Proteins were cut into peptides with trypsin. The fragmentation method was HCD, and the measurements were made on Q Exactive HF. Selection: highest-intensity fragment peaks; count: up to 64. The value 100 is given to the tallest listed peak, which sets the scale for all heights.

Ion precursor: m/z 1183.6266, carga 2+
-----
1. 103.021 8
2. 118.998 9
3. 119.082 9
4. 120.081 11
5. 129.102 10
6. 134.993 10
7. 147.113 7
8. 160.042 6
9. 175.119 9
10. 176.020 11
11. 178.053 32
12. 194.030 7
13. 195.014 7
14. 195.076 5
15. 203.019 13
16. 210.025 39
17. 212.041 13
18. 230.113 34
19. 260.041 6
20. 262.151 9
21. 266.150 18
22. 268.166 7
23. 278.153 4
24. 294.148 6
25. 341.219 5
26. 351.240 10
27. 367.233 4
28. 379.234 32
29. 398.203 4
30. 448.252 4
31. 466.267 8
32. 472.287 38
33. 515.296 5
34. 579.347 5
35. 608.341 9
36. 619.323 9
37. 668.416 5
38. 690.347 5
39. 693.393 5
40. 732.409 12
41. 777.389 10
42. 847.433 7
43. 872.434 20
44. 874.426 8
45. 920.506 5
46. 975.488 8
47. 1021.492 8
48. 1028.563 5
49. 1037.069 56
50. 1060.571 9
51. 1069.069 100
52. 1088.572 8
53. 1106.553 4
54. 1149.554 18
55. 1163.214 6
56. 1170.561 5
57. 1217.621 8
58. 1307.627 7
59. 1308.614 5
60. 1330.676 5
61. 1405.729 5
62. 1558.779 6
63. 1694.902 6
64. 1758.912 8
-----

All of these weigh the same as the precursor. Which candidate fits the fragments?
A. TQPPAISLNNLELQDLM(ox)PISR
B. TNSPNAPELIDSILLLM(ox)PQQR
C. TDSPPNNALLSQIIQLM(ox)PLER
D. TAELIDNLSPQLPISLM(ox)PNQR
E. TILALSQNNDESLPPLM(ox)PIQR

A; TQPPAISLNNLELQDLM(ox)PISR.

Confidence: near certain
Matched peaks: {"y1": 175.119, "b2": 230.113, "y2": 262.151, "internal PPA": 266.150, "internal PPAI": 379.234, "internal PPAIS": 466.267, "y4": 472.287, "internal PPAISL": 579.347, "b6": 608.341, "y5": 619.323, "y6": 732.409, "y7": 847.433, "y8": 975.488, "y19-CH4SO++": 1037.069, "y19++": 1069.069, "y9": 1088.572, "y10": 1217.621, "y13": 1558.779, "y15-CH4SO": 1694.902, "y15": 1758.912}